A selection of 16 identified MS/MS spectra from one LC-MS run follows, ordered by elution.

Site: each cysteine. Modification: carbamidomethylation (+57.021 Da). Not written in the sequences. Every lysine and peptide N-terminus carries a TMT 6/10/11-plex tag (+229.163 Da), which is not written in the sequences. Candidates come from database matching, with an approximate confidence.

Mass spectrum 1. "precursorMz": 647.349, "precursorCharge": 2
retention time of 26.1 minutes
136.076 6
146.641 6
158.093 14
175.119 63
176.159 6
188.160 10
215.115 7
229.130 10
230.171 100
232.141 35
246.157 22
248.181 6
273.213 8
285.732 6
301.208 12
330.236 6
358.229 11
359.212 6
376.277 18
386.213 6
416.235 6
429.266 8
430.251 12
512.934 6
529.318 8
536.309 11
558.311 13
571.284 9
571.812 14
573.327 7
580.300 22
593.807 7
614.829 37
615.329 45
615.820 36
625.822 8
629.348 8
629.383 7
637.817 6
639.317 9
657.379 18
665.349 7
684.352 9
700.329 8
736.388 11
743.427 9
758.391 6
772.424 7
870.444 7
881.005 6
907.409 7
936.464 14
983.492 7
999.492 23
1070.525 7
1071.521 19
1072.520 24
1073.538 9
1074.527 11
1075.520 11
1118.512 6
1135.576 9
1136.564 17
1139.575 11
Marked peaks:
mz,ion
376.277,y1 +K
536.309,y2 +C
665.349,y3 +E
736.388,y4 +A
936.464,y6 +AE
358.229,b1 +Q
429.266,b2 +A
558.311,b3 +E
629.348,b4 +A
758.391,b5 +E
330.236,a1
230.171,cleaved tag
Best match: QAEAECK - high
Calculated monoisotopic mass: 1292.6800 Da; Matched intensity: 24%; From protein: Ecotropic viral integration site 5 like (Evi5l, H3BKQ3); Residues: 643-649; Organism: Mus musculus; Residues whose order the peaks leave open: none

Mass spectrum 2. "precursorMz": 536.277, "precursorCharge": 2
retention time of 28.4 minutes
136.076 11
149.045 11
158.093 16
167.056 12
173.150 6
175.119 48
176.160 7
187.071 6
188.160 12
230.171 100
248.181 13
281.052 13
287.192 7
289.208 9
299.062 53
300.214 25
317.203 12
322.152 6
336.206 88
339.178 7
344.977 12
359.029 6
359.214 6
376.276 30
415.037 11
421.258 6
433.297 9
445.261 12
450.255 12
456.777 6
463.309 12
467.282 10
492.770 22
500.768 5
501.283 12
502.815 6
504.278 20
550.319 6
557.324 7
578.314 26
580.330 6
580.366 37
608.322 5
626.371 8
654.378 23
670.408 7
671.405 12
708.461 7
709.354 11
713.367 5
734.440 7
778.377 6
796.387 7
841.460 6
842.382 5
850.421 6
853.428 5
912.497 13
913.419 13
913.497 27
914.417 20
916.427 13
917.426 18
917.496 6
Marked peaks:
mz,ion
175.119,y1 +R
287.192,b1 +G
450.255,b2 +Y
578.314,b3 +Q
709.354,b4 +M
796.387,b5 +S
158.093,y1-NH3
778.377,b5-H2O
550.319,a3
136.076,imm(Y)
230.171,cleaved tag
Best match: GYQMSTR - very high
Calculated monoisotopic mass: 1070.5382 Da; Matched intensity: 26%; From protein: Glutamate receptor ionotropic, NMDA 1 (Grin1, P35438); Residues: 391-397; Organism: Mus musculus; Residues whose order the peaks leave open: none

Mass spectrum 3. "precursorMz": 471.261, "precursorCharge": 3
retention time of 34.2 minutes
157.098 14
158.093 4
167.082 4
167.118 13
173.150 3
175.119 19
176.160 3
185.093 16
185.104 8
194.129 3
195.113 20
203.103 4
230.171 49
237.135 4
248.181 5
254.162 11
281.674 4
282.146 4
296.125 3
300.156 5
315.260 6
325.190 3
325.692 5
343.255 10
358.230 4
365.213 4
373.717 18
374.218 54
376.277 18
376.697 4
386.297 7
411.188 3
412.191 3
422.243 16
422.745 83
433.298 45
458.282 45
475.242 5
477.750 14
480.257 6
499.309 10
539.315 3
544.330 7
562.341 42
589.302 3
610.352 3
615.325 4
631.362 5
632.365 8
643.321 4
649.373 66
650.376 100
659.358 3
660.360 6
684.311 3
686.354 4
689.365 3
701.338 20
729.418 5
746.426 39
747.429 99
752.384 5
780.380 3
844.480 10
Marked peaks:
mz,ion
175.119,y1 +R
475.242,y3 +YH
701.338,y5 +PE
477.750,y7++ +PR
343.255,b1 +L
458.282,b2 +D
158.093,y1-NH3
684.311,y5-NH3
315.260,a1
230.171,cleaved tag
Best match: LDPRPEYHR - high
Calculated monoisotopic mass: 1410.7571 Da; Matched intensity: 17%; From protein: Gephyrin (Gphn, Q8BUV3); Residues: 700-708; Organism: Mus musculus; Residues whose order the peaks leave open: P3-R4, P5-E6, Y7-H8

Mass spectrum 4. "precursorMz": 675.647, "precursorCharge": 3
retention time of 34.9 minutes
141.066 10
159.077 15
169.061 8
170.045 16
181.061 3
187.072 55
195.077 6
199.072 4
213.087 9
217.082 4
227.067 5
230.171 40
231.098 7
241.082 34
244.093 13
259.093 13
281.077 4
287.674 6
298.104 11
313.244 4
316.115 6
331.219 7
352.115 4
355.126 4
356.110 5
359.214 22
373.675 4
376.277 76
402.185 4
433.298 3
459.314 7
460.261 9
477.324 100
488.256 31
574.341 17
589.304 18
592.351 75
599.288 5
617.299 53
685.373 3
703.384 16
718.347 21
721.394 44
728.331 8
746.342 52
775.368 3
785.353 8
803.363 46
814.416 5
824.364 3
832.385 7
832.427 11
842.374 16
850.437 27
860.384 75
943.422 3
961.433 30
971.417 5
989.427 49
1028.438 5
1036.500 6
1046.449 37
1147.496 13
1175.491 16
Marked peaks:
mz,ion
376.277,y1 +K
477.324,y2 +T
592.351,y3 +D
721.394,y4 +E
850.437,y5 +E
1036.500,y7 +GE
359.214,b1 +E
488.256,b2 +E
617.299,b3 +E
746.342,b4 +E
803.363,b5 +G
860.384,b6 +G
989.427,b7 +E
1046.449,b8 +G
1175.491,b9 +E
459.314,y2-H2O
574.341,y3-H2O
287.674,y3-H2O++
703.384,y4-H2O
832.427,y5-H2O
599.288,b3-H2O
728.331,b4-H2O
785.353,b5-H2O
842.374,b6-H2O
971.417,b7-H2O
1028.438,b8-H2O
331.219,a1
460.261,a2
589.304,a3
718.347,a4
775.368,a5
832.385,a6
961.433,a7
1147.496,a9
159.077,EG-CO internal
169.061,EG-H2O internal
187.072,EG internal
199.072,DT-H2O internal
217.082,DT internal
231.098,EE-CO internal
241.082,EE-H2O internal
244.093,EGG internal
259.093,EE internal
298.104,EEG-H2O internal
316.115,EEG internal
230.171,cleaved tag
Best match: EEEEGGEGEEEDTK - very high
Calculated monoisotopic mass: 2023.9111 Da; Matched intensity: 92%; From protein: Neurofilament light polypeptide (Nefl, P08551); Residues: 508-521; Organism: Mus musculus; Residues whose order the peaks leave open: none

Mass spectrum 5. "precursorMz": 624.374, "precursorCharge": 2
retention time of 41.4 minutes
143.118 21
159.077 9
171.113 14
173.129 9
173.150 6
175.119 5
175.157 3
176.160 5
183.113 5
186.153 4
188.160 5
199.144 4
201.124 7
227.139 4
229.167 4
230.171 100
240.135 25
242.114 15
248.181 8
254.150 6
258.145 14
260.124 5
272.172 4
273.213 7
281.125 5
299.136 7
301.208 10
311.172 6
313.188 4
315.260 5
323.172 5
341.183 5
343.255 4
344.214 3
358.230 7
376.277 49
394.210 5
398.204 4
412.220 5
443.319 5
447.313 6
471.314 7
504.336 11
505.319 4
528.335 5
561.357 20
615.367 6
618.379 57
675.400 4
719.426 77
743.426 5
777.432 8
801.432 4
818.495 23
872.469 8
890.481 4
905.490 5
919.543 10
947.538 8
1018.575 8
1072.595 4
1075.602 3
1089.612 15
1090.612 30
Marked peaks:
mz,ion
376.277,y1 +K
505.319,y2 +E
777.432,y5 +GSQ
947.538,y7 +GL
301.208,b1 +A
358.230,b2 +G
471.314,b3 +L
528.335,b4 +G
615.367,b5 +S
743.426,b6 +Q
872.469,b7 +E
273.213,a1
443.319,a3
230.171,cleaved tag
Best match: AGLGSQEK - very high
Calculated monoisotopic mass: 1246.7287 Da; Matched intensity: 30%; From protein: SH3 and multiple ankyrin repeat domains protein 1 (Shank1, D3YZU1); Residues: 1430-1437; Organism: Mus musculus; Residues whose order the peaks leave open: none

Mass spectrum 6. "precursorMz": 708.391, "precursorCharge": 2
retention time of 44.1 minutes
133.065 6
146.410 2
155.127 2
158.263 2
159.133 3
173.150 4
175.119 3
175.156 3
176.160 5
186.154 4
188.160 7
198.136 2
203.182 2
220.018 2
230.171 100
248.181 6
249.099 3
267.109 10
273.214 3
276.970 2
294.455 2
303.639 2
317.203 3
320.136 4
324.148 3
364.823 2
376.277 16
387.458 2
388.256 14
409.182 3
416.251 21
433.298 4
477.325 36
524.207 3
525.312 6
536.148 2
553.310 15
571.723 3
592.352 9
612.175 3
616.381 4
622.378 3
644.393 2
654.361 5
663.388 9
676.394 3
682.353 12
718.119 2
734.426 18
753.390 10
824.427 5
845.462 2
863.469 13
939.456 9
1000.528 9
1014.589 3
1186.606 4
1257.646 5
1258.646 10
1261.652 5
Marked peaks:
mz,ion
376.277,y1 +K
477.325,y2 +T
592.352,y3 +D
663.388,y4 +A
734.426,y5 +A
863.469,y6 +E
1000.528,y7 +H
416.251,b1 +W
553.310,b2 +H
682.353,b3 +E
753.390,b4 +A
824.427,b5 +A
939.456,b6 +D
845.462,y6-H2O
388.256,a1
525.312,a2
654.361,a3
249.099,HE-H2O internal
267.109,HE internal
409.182,HEAA internal
230.171,cleaved tag
Best match: WHEAADTK - very high
Calculated monoisotopic mass: 1414.7611 Da; Matched intensity: 71%; From protein: Dihydropyrimidinase-related protein 1 (Crmp1, P97427); Residues: 123-130; Organism: Mus musculus; Residues whose order the peaks leave open: none

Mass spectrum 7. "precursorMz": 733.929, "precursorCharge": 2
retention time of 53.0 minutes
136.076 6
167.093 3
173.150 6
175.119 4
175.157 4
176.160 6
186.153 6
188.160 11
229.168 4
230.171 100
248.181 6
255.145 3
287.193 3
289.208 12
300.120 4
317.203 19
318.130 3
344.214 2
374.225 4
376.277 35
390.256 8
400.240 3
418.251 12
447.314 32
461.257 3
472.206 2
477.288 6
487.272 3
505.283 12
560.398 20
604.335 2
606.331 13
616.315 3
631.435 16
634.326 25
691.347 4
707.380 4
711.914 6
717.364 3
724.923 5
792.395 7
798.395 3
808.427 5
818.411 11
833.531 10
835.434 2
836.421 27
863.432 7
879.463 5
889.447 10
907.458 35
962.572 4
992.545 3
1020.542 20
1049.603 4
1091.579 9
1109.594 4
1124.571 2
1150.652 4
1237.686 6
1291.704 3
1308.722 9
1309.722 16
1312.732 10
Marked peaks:
mz,ion
376.277,y1 +K
447.314,y2 +A
560.398,y3 +L
631.435,y4 +A
833.531,y6 +TT
962.572,y7 +E
1049.603,y8 +S
1150.652,y9 +T
317.203,b1 +S
418.251,b2 +T
505.283,b3 +S
634.326,b4 +E
836.421,b6 +TT
907.458,b7 +A
1020.542,b8 +L
1091.579,b9 +A
400.240,b2-H2O
487.272,b3-H2O
616.315,b4-H2O
717.364,b5-H2O
818.411,b6-H2O
889.447,b7-H2O
289.208,a1
390.256,a2
477.288,a3
606.331,a4
808.427,a6
879.463,a7
992.545,a8
724.923,precursor-H2O++
300.120,TSE-H2O internal
318.130,TSE internal
230.171,cleaved tag
Best match: STSETTALAK - very high
Calculated monoisotopic mass: 1465.8394 Da; Matched intensity: 75%; Residues whose order the peaks leave open: none

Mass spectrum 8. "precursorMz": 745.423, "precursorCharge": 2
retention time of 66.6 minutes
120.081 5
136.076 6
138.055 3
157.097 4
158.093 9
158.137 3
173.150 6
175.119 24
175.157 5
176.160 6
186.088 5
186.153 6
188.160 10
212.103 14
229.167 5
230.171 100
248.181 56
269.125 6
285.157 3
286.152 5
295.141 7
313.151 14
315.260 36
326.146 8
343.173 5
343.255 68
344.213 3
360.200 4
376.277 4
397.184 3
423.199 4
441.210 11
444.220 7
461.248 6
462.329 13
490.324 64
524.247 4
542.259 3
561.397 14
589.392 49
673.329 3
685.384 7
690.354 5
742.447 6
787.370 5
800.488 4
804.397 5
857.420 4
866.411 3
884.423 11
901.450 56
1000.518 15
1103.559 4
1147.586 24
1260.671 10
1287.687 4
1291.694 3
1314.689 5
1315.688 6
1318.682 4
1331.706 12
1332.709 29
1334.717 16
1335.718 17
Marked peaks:
mz,ion
175.119,y1 +R
360.200,y3 +GQ
461.248,y4 +T
690.354,y6 +TQ
804.397,y7 +N
901.450,y8 +P
1000.518,y9 +V
1147.586,y10 +F
343.255,b1 +L
490.324,b2 +F
589.392,b3 +V
800.488,b5 +PN
158.093,y1-NH3
286.152,y2-NH3
343.173,y3-NH3
444.220,y4-NH3
673.329,y6-NH3
787.370,y7-NH3
884.423,y8-NH3
315.260,a1
462.329,a2
561.397,a3
186.088,GQ internal
212.103,PN internal
295.141,PNT-H2O internal
313.151,PNT internal
441.210,PNTQ internal
542.259,PNTQT internal
120.081,imm(F)
230.171,cleaved tag
Best match: LFVPNTQTGQR - very high
Calculated monoisotopic mass: 1488.8252 Da; Matched intensity: 68%; From protein: Inositol polyphosphate 5-phosphatase OCRL (Ocrl, Q6NVF0); Residues: 208-218; Organism: Mus musculus; Residues whose order the peaks leave open: T6-Q7, G9-Q10

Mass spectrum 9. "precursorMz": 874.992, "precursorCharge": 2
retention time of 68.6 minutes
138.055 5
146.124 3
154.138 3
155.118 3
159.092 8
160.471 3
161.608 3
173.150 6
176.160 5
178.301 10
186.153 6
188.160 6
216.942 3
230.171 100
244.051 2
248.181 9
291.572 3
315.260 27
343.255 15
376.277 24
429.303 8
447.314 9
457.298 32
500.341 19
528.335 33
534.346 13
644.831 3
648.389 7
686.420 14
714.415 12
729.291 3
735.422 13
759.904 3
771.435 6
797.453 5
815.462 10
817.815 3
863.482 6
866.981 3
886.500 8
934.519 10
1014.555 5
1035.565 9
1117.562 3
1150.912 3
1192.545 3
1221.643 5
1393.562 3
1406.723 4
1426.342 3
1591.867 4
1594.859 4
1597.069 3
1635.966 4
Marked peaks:
mz,ion
376.277,y1 +K
447.314,y2 +A
534.346,y3 +S
648.389,y4 +N
735.422,y5 +S
863.482,y6 +Q
934.519,y7 +A
1035.565,y8 +T
1221.643,y9 +W
1406.723,y11 +NA
343.255,b1 +I
457.298,b2 +N
528.335,b3 +A
714.415,b4 +W
815.462,b5 +T
886.500,b6 +A
1014.555,b7 +Q
797.453,b5-H2O
315.260,a1
429.303,a2
500.341,a3
686.420,a4
159.092,imm(W)
230.171,cleaved tag
Best match: INAWTAQSNSAK - very high
Calculated monoisotopic mass: 1747.9623 Da; Matched intensity: 77%; From protein: Lactadherin (Mfge8, P21956); Residues: 353-364; Organism: Mus musculus; Residues whose order the peaks leave open: none

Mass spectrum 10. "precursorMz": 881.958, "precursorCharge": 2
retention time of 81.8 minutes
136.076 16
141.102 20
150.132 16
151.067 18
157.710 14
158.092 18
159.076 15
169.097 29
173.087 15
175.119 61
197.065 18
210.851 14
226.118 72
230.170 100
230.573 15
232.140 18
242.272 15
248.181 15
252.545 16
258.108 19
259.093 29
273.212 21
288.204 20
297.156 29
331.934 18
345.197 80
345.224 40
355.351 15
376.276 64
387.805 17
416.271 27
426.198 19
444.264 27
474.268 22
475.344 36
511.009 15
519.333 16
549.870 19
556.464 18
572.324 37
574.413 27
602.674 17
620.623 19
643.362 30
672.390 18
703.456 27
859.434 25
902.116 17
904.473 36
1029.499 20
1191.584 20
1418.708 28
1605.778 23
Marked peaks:
mz,ion
175.119,y1 +R
232.140,y2 +G
345.224,y3 +L
474.268,y4 +E
904.473,y8
1191.584,y11 +ATD
345.197,b1 +D
444.264,b2 +V
572.324,b3 +Q
643.362,b4 +A
859.434,b6 +TD
158.092,y1-NH3
1029.499,b8-H2O
416.271,a2
230.170,cleaved tag
Best match: DVQATDTSIEELGR - very high
Calculated monoisotopic mass: 1761.8948 Da; Matched intensity: 40%; From protein: Stomatin-like protein 2, mitochondrial (Stoml2, Q99JB2); Residues: 336-349; Organism: Mus musculus; Residues whose order the peaks leave open: T5-D6, T7-E10

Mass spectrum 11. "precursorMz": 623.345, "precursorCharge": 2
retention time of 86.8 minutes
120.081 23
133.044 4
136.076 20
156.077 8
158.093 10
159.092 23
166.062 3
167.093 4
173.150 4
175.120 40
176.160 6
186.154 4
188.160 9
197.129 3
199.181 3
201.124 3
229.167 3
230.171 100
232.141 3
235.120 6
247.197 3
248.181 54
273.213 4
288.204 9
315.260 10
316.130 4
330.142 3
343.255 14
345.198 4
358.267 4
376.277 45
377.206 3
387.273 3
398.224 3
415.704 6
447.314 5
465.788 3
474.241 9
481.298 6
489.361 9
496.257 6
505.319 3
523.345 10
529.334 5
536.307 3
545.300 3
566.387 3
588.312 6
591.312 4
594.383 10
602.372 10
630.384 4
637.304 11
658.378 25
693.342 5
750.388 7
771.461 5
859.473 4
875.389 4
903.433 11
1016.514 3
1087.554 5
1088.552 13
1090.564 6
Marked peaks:
mz,ion
175.120,y1 +R
588.312,y5
903.433,y7 +WE
343.255,b1 +L
529.334,b2 +W
658.378,b3 +E
771.461,b4 +L
158.093,y1-NH3
330.142,y3-NH3
315.260,a1
630.384,a3
159.092,imm(W)
230.171,cleaved tag
Best match: LWELQGDR - very high
Calculated monoisotopic mass: 1244.6716 Da; Matched intensity: 40%; From protein: UMP-CMP kinase 2, mitochondrial (Cmpk2, Q3U5Q7); Residues: 176-183; Organism: Mus musculus; Residues whose order the peaks leave open: Q5-D7

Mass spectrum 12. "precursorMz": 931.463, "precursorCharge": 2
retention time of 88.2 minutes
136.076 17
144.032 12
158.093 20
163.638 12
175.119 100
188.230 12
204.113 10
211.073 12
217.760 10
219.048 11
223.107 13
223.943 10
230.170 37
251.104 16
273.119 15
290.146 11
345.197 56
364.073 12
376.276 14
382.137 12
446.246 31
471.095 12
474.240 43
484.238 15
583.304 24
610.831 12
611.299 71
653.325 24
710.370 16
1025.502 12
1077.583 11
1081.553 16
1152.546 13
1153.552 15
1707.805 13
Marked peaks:
mz,ion
175.119,y1 +R
290.146,y2 +D
653.325,y5 +SYI
1152.546,y9
345.197,b1 +D
474.240,b2 +E
611.299,b3 +H
710.370,b4 +V
484.238,b6++ +QE
158.093,y1-NH3
273.119,y2-NH3
446.246,a2
583.304,a3
223.107,SY-CO internal
251.104,SY internal
136.076,imm(Y)
230.170,cleaved tag
1153.552,y9 isotope
Best match: DEHVQELESYIDR - very high
Calculated monoisotopic mass: 1860.9057 Da; Matched intensity: 73%; From protein: Rab11 family-interacting protein 5 (Rab11fip5, Q8R361); Residues: 612-624; Organism: Mus musculus; Residues whose order the peaks leave open: Q5-E6, L7-E8, S9-I11

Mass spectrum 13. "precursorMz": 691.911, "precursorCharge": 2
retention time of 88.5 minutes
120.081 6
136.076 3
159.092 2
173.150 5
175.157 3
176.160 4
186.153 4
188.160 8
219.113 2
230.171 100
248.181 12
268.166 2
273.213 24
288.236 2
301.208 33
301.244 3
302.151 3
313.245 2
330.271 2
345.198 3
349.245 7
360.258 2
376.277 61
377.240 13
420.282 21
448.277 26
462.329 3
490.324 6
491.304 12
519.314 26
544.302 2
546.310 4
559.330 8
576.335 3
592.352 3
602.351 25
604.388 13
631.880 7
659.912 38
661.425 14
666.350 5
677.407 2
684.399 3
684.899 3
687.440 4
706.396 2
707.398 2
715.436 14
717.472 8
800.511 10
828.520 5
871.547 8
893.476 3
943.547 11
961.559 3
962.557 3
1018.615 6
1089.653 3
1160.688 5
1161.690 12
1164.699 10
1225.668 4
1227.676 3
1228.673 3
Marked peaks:
mz,ion
376.277,y1 +K
491.304,y2 +D
604.388,y3 +I
717.472,y4 +I
301.208,b1 +A
448.277,b2 +F
519.314,b3 +A
666.350,b4 +M[Oxidation]
800.511,y5-CH4SO
871.547,y6-CH4SO
1018.615,y7-CH4SO
602.351,b4-CH4SO
715.436,b5-CH4SO
828.520,b6-CH4SO
943.547,b7-CH4SO
273.213,a1
420.282,a2
659.912,precursor-CH4SO++
120.081,imm(F)
230.171,cleaved tag
Best match: AFAM[Oxidation]IIDK - very high
Calculated monoisotopic mass: 1381.8045 Da; Matched intensity: 69%; Residues whose order the peaks leave open: none

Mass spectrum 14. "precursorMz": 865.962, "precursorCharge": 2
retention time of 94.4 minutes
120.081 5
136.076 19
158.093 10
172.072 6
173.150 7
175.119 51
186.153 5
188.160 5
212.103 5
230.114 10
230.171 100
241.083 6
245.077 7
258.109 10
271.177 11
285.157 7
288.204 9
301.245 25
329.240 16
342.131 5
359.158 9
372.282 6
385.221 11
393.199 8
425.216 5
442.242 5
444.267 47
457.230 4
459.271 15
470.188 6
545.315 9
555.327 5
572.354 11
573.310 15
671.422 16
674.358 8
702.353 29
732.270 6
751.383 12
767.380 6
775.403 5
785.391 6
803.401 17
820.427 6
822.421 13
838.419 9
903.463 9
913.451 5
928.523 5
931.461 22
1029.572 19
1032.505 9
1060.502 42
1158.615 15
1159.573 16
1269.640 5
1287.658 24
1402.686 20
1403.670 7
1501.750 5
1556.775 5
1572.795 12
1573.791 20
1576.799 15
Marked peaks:
mz,ion
175.119,y1 +R
288.204,y2 +L
459.271,y4 +GN
572.354,y5 +L
671.422,y6 +V
928.523,y8 +QE
1029.572,y9 +T
1158.615,y10 +E
1287.658,y11 +E
1402.686,y12 +D
329.240,b1 +V
444.267,b2 +D
573.310,b3 +E
702.353,b4 +E
803.401,b5 +T
931.461,b6 +Q
1060.502,b7 +E
1159.573,b8 +V
158.093,y1-NH3
271.177,y2-NH3
385.221,y3-NH3
442.242,y4-NH3
555.327,y5-NH3
1269.640,y11-H2O
785.391,b5-H2O
913.451,b6-H2O
301.245,a1
545.315,a3
674.358,a4
775.403,a5
903.463,a6
1032.505,a7
172.072,GN internal
212.103,TQ-H2O internal
230.114,TQ internal
245.077,DE internal
258.109,QE internal
285.157,LGN internal
359.158,ETQ internal
230.171,cleaved tag
Best match: VDEETQEVLGNLR - very high
Calculated monoisotopic mass: 1729.9049 Da; Matched intensity: 77%; From protein: 45 kDa calcium-binding protein (Sdf4, Q61112); Residues: 188-200; Organism: Mus musculus; Residues whose order the peaks leave open: G10-N11

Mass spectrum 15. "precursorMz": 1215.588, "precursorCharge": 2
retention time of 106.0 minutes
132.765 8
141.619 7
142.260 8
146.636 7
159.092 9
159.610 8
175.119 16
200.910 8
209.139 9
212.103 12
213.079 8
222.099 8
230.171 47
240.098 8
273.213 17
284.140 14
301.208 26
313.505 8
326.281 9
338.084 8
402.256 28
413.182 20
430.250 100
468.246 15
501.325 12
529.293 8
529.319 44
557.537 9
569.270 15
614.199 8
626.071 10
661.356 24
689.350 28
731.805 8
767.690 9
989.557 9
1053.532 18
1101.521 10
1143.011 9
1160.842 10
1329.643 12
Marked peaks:
mz,ion
175.119,y1 +R
1053.532,y9
1329.643,y11 +FE
301.208,b1 +A
430.250,b2 +E
529.319,b3 +V
689.350,b4 +C
1101.521,b7 +PWE
569.270,y5-NH3
273.213,a1
402.256,a2
501.325,a3
661.356,a4
212.103,PN internal
284.140,PW internal
413.182,PWE internal
468.246,PLEQ internal
159.092,imm(W)
230.171,cleaved tag
Best match: AEVCPWEFEPLEQPNAER - high
Calculated monoisotopic mass: 2429.1525 Da; Matched intensity: 72%; From protein: Metabotropic glycine receptor (Gpr158, Q8C419); Residues: 1163-1180; Organism: Mus musculus; Residues whose order the peaks leave open: P5-E7, F8-E9, P10-E17

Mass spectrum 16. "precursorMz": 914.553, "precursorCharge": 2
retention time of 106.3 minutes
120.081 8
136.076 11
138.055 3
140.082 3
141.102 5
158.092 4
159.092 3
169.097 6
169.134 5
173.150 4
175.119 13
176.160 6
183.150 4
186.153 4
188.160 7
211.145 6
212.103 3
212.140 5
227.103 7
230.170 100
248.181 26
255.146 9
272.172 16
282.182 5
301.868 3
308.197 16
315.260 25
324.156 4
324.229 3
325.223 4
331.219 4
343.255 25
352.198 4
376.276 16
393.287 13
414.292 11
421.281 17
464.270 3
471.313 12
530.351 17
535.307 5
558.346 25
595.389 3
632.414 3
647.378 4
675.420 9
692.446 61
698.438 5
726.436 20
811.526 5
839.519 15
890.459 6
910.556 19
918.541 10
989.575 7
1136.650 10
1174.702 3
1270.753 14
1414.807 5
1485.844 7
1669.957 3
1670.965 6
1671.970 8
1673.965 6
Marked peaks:
mz,ion
175.119,y1 +R
272.172,y2 +P
595.389,y5 +PLI
692.446,y6 +P
918.541,y8 +PE
989.575,y9 +A
1270.753,y12 +PAL
1414.807,y14 +GS
1485.844,y15 +A
343.255,b1 +L
414.292,b2 +A
471.313,b3 +G
558.346,b4 +S
726.436,b6 +PA
839.519,b7 +L
910.556,b8 +A
1136.650,b10 +PE
158.092,y1-NH3
255.146,y2-NH3
675.420,y6-NH3
315.260,a1
530.351,a4
698.438,a6
811.526,a7
141.102,PA-CO internal
169.097,PA internal
183.150,PL-CO internal
211.145,PL internal
227.103,PE internal
282.182,PAL internal
308.197,PPL internal
324.156,PEP internal
324.229,PLI internal
421.281,PPLI internal
647.378,PEPPLI internal
230.170,cleaved tag
Best match: LAGSPALAPEPPLIPR - very high
Calculated monoisotopic mass: 1827.0821 Da; Matched intensity: 75%; From protein: WD repeat-containing protein 81 (Wdr81, Q5ND34); Residues: 590-605; Organism: Mus musculus; Residues whose order the peaks leave open: P5-A6, P9-E10, P12-I14

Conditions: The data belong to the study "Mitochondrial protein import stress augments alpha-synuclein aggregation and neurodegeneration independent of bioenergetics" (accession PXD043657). Taxon: Mus musculus. Conditions of this sample: material: spinal cord, Triton X-100 insoluble fraction; extract: 0.5% Triton X-100 insoluble fraction. The sample was digested using trypsin. Which instrument? Orbitrap Fusion Lumos.